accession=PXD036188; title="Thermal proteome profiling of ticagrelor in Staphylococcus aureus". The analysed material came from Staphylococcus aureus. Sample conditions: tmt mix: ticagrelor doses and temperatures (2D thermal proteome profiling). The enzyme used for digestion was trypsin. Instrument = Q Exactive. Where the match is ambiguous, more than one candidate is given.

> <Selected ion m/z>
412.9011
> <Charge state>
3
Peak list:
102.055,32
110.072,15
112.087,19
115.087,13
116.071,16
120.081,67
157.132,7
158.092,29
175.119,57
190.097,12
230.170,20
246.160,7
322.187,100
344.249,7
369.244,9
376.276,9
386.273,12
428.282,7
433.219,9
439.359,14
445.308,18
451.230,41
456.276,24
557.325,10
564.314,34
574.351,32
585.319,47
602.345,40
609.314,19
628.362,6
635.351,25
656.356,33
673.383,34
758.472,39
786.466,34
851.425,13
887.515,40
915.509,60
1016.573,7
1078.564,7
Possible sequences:
  [TMT6plex]-RSEALEFR (confident, 99%)
PTMs: a TMT 6/10/11-plex tag on the N-terminus
Molecular formula: C51[13C]4H90N15[15N]O16
Theoretical neutral mass: 1235.6825 Da
Backbone bonds with an ion: 6 of 7
Peaks accounted for:
175.12 → y1+
322.19 → y2+
451.23 → y3+
564.31 → y4+
635.35 → y5+
851.43 → y7+
386.27 → b1+
602.35 → b3+
673.38 → b4+
786.47 → b5+
915.51 → b6+
158.09 → y1-NH3+
433.22 → y3-H2O+
456.28 → b2-NH3+
585.32 → b3-NH3+
656.36 → b4-NH3+
445.31 → a2+
574.35 → a3+
758.47 → a5+
887.52 → a6+
102.06 → imm(E)
112.09 → imm(R-NH3)
120.08 → imm(F)
230.17 → whole tag